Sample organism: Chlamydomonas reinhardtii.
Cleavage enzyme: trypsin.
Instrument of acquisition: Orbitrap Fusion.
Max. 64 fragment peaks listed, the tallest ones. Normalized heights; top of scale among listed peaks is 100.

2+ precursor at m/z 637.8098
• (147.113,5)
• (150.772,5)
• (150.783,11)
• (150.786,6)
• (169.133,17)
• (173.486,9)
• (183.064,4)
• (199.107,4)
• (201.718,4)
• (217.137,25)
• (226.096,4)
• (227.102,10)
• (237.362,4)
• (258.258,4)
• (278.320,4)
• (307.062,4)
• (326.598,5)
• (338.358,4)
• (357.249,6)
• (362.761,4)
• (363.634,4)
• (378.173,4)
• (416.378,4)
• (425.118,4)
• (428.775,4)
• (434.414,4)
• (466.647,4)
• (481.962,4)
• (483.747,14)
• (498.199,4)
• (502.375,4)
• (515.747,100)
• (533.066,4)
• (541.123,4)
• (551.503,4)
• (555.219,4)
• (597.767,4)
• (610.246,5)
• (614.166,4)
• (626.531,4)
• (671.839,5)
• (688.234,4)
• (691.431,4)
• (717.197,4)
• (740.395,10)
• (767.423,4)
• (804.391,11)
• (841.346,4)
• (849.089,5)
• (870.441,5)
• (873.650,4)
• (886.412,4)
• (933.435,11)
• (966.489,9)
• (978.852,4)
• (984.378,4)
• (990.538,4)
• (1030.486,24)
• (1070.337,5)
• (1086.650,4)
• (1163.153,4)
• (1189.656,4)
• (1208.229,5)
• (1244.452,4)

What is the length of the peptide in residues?
Residues: 11.

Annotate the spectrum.
y1 +K at 147.113 | y3 +PL at 357.249 | y7 at 804.391 | y8 +E at 933.435 | y9 +P at 1030.486 | y9++ at 515.747 | y7-CH4SO at 740.395 | y9-CH4SO at 966.489 | y9-CH4SO++ at 483.747 | a2 at 217.137

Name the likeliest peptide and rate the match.
LMPEGENM(+15.99)PLK (99%)

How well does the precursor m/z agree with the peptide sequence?
The deviation from the calculated m/z of 637.8096 is +0.3 ppm.

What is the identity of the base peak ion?
That's y9++ at m/z 515.747, in other words the last 9 residues (PEGENMPLK), charge 2+.

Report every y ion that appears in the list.
y1, y3, y7, y8 and y9.